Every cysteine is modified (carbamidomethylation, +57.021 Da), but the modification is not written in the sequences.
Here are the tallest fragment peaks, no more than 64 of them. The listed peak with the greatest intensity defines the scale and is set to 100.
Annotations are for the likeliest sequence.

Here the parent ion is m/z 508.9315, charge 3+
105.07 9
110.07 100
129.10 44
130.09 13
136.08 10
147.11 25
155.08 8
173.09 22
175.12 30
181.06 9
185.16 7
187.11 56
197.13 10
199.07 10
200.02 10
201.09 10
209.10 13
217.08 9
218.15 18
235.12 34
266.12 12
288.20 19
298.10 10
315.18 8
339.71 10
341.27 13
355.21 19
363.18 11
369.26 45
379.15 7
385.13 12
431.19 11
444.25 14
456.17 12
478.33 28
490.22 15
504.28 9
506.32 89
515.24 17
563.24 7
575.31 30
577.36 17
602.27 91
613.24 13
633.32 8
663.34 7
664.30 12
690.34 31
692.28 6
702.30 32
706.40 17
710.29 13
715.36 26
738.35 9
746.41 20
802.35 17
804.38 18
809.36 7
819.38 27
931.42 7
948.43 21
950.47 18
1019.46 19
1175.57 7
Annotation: [(110.07, "Imm-H"), (175.12, "y1"), (288.20, "y2"), (341.27, "a3"), (369.26, "b3"), (478.33, "a4"), (504.28, "y4"), (506.32, "b4"), (575.31, "y5"), (577.36, "b5"), (690.34, "y6"), (706.40, "b6"), (819.38, "y7"), (948.43, "y8"), (950.47, "b8"), (1019.46, "y9")]
Likeliest peptide: RIVHAEEDASEIR
Certainty: 99%
Mods: none; Calculated mass: 1523.7692 Da; Precursor error: +2.3 ppm; Backbone bonds with an ion: 9 of 12; Neutral mass: 1523.773 Da; Peptide ends: one end was not made by the enzyme; Order not fixed by the main ion series: R1-V3, S10-E11

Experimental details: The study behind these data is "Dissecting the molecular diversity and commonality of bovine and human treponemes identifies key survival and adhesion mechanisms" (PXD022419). Experimental condition: organism: Treponema phagedenis; material: cell pellet. Protein digestion was performed with trypsin. The instrument in this experiment was Q Exactive.